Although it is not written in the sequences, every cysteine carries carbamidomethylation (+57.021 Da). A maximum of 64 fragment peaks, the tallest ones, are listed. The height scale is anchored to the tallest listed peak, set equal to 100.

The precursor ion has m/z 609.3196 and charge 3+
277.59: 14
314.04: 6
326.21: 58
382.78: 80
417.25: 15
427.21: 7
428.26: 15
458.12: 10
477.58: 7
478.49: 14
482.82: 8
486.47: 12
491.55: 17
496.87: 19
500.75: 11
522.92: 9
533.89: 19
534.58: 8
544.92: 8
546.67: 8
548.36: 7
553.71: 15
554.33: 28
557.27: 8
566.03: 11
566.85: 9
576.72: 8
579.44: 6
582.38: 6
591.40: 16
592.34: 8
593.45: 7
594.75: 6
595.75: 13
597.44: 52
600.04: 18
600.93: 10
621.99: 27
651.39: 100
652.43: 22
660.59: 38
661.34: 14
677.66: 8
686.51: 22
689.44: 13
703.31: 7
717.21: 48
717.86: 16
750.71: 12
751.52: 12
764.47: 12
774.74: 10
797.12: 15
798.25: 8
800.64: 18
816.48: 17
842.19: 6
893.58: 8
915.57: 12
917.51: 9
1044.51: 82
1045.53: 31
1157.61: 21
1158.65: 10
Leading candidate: EPVEEHIVELPHRIE
Posterior probability: 99%
Also possible: none close
Formula: C81H128N22O26 | Monoisotopic mass: 1824.9370 Da | Precursor error: -0.0 ppm | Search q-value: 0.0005 | Measured neutral mass: 1824.937 Da | Specificity: one end was not made by the enzyme
What each peak is:
| m/z | ion |
|---|---|
| 326.21 | b3 |
| 382.78 | y6^2+ |
| 417.25 | y3 |
| 427.21 | a4 |
| 458.12 | y11^3+ or b8-H2O^2+ |
| 496.87 | y8^2+ |
| 522.92 | b9-H2O^2+ or b13^3+ |
| 553.71 | y9^2+ |
| 554.33 | y4 |
| 579.44 | b10-H2O^2+ |
| 621.99 | y10^2+ |
| 651.39 | y5 |
| 652.43 | y5 M+1 |
| 686.51 | y11^2+ |
| 703.31 | b6-H2O |
| 764.47 | y6 |
| 800.64 | y13^2+ |
| 893.58 | y7 |
| 1044.51 | b9-H2O |
| 1045.53 | b9-H2O M+1 |
| 1157.61 | b10-H2O |
| 1158.65 | b10-H2O M+1 |

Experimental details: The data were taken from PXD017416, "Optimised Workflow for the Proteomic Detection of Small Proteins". Species of origin: Bacillus subtilis subsp. subtilis str. 168. Experimental condition: strain: 168 trp+; material: cells (intracellular proteins); extract: Lys-C digest; method: LTQ Orbitrap Elite, CID. Fragmented by CID. Low-resolution MS/MS; allow 0.5 m/z on fragment masses.